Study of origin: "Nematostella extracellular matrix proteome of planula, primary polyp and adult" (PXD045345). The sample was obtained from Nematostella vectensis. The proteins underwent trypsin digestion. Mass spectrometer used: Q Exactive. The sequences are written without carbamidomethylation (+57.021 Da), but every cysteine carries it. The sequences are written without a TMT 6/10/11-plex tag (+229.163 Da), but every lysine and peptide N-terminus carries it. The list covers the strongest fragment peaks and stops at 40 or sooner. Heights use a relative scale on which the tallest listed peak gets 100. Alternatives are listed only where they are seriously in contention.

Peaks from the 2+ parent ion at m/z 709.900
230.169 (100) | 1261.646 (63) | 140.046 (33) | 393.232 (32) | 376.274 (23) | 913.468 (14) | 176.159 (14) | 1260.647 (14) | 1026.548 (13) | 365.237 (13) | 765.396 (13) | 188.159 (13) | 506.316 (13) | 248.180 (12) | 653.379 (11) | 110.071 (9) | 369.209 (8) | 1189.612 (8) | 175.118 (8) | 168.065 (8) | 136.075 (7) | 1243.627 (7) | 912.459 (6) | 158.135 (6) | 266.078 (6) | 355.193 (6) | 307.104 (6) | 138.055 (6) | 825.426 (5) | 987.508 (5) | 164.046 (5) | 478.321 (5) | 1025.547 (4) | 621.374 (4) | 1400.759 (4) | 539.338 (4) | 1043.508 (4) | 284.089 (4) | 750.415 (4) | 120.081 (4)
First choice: YIYETGSK (98%)
Theoretical neutral mass: 1417.7859 Da; Bond coverage: 5 of 7; From protein: methylmalonate-semialdehyde dehydrogenase (CoA acylating) (NEMVEDRAFT_v1g177644, A7RGP1); Protein positions: 264-271; Taxon: Nematostella vectensis; Residues the ladder does not order: T5-S7
Annotation: 376.274 = y1, 621.374 = y4, 750.415 = y5, 913.468 = y6, 393.232 = b1, 506.316 = b2, 1043.508 = b7, 365.237 = a1, 478.321 = a2, 136.075 = Imm-Y, 230.169 = whole tag